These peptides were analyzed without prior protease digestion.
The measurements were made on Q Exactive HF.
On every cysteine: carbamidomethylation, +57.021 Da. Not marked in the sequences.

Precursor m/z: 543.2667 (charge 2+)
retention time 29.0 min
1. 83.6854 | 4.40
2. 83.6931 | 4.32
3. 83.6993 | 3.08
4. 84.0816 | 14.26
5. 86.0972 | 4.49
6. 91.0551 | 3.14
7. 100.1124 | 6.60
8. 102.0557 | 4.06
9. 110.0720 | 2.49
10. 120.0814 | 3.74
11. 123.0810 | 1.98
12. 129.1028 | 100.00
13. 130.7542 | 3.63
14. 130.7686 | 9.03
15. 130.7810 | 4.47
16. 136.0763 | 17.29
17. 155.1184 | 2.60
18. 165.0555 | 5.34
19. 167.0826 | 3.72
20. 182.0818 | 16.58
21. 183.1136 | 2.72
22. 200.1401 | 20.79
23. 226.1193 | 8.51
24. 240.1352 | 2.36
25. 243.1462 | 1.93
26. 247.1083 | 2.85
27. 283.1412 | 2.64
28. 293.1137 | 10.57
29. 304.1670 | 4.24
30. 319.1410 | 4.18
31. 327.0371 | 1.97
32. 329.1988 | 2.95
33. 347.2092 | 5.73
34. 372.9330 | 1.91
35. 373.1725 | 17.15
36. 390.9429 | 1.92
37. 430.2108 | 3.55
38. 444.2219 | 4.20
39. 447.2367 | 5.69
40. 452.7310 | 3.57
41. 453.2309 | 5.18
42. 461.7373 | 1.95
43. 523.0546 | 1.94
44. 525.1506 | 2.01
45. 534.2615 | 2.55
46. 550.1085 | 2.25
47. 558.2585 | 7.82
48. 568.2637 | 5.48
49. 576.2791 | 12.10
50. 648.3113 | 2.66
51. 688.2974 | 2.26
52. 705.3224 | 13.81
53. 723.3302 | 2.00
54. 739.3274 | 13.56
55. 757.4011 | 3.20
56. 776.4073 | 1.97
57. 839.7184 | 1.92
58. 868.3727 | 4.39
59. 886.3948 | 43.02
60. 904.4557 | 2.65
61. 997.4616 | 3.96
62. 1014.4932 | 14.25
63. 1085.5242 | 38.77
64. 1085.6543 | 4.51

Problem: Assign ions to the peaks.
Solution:
y1 +Y	182.0818
y4 +KEE	568.2637
y6 +GN	739.3274
y7 +F	886.3948
y8 +K	1014.4932
b2 +AK	200.1401
b3 +F	347.2092
b8	904.4557
b8^2	452.7310
y2-H2O	293.1137
y8-NH3	997.4616
b2-NH3	183.1136
b3-H2O	329.1988
b7-H2O	757.4011
b8-NH3^2	444.2219
precursor-H2O^2	534.2615
precursor	1085.5242
int. FGN	319.1410
int. KFGN	447.2367
imm(K-NH3)	84.0816
imm(E)	102.0557
imm(F)	120.0814
imm(Y)	136.0763

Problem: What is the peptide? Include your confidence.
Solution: AKFGNKEEY (confidence 0.99)

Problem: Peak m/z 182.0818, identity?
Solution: mz=182.0818; ion=y1; description=the last residue (Y), charge 1+